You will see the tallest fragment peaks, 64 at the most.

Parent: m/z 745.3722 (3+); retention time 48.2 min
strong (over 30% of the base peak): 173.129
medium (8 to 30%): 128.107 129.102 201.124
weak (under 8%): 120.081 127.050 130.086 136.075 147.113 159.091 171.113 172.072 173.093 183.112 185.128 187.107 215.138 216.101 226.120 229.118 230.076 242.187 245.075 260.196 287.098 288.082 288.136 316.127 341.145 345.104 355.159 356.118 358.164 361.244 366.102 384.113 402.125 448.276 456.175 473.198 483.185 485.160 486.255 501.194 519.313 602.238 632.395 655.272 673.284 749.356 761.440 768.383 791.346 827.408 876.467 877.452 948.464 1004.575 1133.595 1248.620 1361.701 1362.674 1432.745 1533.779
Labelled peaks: y1 = 147.113; y2 = 260.196; y3 = 361.244; y4 = 448.276; y5 = 519.313; y6 = 632.395; y7 = 761.440; y8 = 876.467; y9 = 1004.575; y10 = 1133.595; y11 = 1248.620; y12 = 1361.701; y13 = 1432.745; y14 = 1533.779; b2 = 201.124; b7 = 602.238; y1-H2O = 129.102; y1-NH3 = 130.086; y2-H2O = 242.187; b2-H2O = 183.112; a2 = 173.129; int IG = 171.113; int GGG = 172.072; int TA = 173.093; int AL = 185.128; int TL = 215.138; int LD = 229.118; int GGD = 230.076; int DE = 245.075; int GGGD = 287.098; int GDD = 288.082; int GGDD = 345.104; int LDEK = 486.255
Possible sequences:
  SIGGGDDVTALDEKDELASTLK 99%
Modified residues: none
Precursor mass error: -0.6 ppm
Matched intensity: 73%
Backbone bonds with an ion: 16 of 21

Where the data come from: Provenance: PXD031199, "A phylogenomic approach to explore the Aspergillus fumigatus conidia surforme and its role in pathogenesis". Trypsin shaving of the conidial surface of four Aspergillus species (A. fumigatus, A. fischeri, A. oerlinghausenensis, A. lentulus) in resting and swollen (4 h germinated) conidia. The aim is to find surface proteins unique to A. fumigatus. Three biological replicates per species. The sample: material: conidial surface peptides (trypsin shaving); medium: potato dextrose agar. Proteolysis: trypsin. Spectra were acquired on Q Exactive HF.